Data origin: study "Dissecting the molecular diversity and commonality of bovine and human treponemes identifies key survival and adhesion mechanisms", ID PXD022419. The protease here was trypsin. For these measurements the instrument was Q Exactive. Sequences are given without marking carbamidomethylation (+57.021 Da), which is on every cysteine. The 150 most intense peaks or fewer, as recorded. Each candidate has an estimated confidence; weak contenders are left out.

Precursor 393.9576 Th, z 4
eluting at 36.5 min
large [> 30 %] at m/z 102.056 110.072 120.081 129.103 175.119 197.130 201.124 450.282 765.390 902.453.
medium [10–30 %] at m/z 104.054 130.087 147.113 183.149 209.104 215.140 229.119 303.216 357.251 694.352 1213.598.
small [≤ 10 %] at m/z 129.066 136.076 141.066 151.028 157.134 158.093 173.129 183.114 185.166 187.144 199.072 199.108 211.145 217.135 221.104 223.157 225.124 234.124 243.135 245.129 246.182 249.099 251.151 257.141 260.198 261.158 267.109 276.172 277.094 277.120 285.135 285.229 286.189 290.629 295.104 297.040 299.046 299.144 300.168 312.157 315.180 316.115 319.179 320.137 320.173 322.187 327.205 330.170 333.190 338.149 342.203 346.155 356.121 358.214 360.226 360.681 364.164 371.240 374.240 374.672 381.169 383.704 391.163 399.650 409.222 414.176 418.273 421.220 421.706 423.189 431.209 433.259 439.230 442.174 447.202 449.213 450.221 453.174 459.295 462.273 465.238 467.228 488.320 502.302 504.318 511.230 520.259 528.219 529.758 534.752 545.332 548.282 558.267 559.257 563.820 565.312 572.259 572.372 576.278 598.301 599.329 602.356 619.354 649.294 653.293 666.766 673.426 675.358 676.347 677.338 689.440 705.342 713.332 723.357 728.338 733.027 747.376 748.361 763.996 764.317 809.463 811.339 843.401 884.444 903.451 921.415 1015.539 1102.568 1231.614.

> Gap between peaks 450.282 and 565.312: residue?
Subtraction gives 115.030, which matches the residue mass of aspartate (D) (115.027).

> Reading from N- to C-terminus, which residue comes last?
R = arginine.

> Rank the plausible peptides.
VELESLHAEDFKR
Match confidence: 99%

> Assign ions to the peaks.
110.072 = imm(H), 902.453 = y7, 120.081 = imm(F), 765.390 = y6, 201.124 = a2, 450.282 = y3, 175.119 = y1, 102.056 = imm(E), 215.140 = int EL-28, 694.352 = y5, 229.119 = b2, 303.216 = y2, 1213.598 = y10-18, 209.104 = int HA, 565.312 = y4, 903.451 = y7+i, 1102.568 = y9, 251.151 = int LH, 1231.614 = y10, 453.174 = int HAED, 243.135 = int EL, 158.093 = y1-17, 225.124 = int EL-18, 1015.539 = y8, 286.189 = y2-17, 217.135 = y3-17^2, 223.157 = int LH-28, 748.361 = y6-17, 467.228 = int ESLH, 884.444 = y7-18, 433.259 = y3-17, 316.115 = int AED, 548.282 = y4-17, 276.172 = int FK, 320.137 = int HAE-18, 677.338 = y5-17, 342.203 = b3, 747.376 = y6-18, 312.157 = int LES-18, 338.149 = int HAE, 676.347 = y5-18, 409.222 = int SLHA, 322.187 = int LHA, 330.170 = int LES

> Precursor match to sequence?
The calculated m/z comes out at 393.9559, for an error of +4.4 ppm.

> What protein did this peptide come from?
ATP-dependent protease ATPase subunit HslU (hslU, A0AA87NNZ1, Treponema medium), residues 373 to 385; number of other genes with the same peptide: 1.